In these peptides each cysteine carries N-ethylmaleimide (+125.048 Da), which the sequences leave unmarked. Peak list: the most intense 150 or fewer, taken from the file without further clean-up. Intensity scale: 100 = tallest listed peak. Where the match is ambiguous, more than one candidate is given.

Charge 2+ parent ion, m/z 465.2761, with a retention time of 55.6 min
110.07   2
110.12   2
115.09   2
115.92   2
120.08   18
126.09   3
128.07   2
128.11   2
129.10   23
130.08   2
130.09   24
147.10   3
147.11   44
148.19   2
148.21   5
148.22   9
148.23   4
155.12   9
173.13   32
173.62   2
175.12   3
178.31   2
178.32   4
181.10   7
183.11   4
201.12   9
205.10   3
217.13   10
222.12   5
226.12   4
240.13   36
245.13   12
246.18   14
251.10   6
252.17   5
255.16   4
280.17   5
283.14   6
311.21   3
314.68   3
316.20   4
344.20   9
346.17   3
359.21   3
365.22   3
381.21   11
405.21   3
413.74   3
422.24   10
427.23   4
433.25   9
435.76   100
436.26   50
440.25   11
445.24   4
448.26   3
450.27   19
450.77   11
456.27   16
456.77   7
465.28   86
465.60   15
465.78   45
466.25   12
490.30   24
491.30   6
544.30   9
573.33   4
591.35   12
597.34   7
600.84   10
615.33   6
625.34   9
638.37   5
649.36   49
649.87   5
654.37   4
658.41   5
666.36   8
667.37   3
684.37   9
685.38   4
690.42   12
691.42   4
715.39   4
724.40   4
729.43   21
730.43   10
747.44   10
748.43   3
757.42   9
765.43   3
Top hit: S[Dehydrated]LGVTPFVK (0.60)
Ions assigned:
147.11	y1
246.18	y2
490.30	y4
591.35	y5
690.42	y6
747.44	y7
183.11	b2
240.13	b3
440.25	b5
684.37	b7
129.10	y1-H2O
130.09	y1-NH3
573.33	y5-H2O
729.43	y7-H2O
365.22	y7-H2O++
222.12	b3-H2O
422.24	b5-H2O
666.36	b7-H2O
765.43	b8-H2O
155.12	a2
456.27	precursor-H2O++
465.28	precursor++
344.20	PFV internal
346.17	TPF internal
445.24	VTPF internal
120.08	Imm-F
456.77	precursor-H2O++ iso1
465.78	precursor++ iso1
491.30	y4 iso1
685.38	b7 iso1
691.42	y6 iso1
730.43	y7-H2O iso1

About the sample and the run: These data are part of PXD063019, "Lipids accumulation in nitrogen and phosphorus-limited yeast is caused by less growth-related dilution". The study covers Yarrowia lipolytica and Rhodotorula toruloides. Recorded for this sample: strain: IFO0880; material: cells; method: label-free data-dependent acquisition, Orbitrap Fusion Lumos. Digestion protease: trypsin. Spectra were acquired by HCD fragmentation.